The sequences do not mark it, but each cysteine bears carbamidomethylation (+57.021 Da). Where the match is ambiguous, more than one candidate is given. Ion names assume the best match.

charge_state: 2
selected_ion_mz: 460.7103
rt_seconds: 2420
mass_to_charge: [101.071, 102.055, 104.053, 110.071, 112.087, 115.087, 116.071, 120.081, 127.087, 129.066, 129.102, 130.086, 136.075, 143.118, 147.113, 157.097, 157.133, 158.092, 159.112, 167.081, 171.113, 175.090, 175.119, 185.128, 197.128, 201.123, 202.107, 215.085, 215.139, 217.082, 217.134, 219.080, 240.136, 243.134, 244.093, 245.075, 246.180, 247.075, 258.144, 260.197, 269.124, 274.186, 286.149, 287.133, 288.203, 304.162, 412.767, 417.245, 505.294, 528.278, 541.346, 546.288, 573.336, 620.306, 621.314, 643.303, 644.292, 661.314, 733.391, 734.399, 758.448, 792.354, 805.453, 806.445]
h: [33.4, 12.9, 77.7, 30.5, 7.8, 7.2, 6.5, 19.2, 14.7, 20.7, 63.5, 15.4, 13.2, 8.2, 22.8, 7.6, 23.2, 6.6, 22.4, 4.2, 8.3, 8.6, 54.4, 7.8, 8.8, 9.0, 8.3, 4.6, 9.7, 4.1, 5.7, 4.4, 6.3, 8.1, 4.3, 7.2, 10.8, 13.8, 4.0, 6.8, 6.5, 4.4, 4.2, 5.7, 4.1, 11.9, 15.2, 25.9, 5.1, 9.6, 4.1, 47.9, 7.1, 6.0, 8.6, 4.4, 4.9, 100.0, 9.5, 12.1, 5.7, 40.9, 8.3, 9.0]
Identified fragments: 101.07 [a2], 102.06 [imm(E)], 104.05 [imm(M)], 112.09 [imm(R-NH3)], 129.07 [b2], 158.09 [y1-NH3], 175.12 [y1], 215.14 [EL-CO internal], 217.08 [DE-CO internal], 219.08 [MD-CO internal], 243.13 [EL internal], 245.08 [DE internal], 247.08 [MD internal], 286.15 [y2-H2O], 287.13 [y2-NH3], 304.16 [y2], 417.25 [y3], 528.28 [y4-H2O], 546.29 [y4], 643.30 [y5-H2O], 644.29 [y5-NH3], 661.31 [y5], 792.35 [y6]
Suggested sequence: GAMDELER
Assignment confidence: very strong
Modifications: none | Molecular formula: C36H61N11O15S | Mass error: -1.0 ppm | Explained intensity: 53% | From protein: Mothers against decapentaplegic homolog 9 (SMAD9, O15198) | Protein positions: 50-57 | Protein's organism: Homo sapiens | Residues the ladder does not order: G1-A2

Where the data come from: Source organism: Homo sapiens. Digestion protease: trypsin. Measured on Q Exactive Plus (HCD).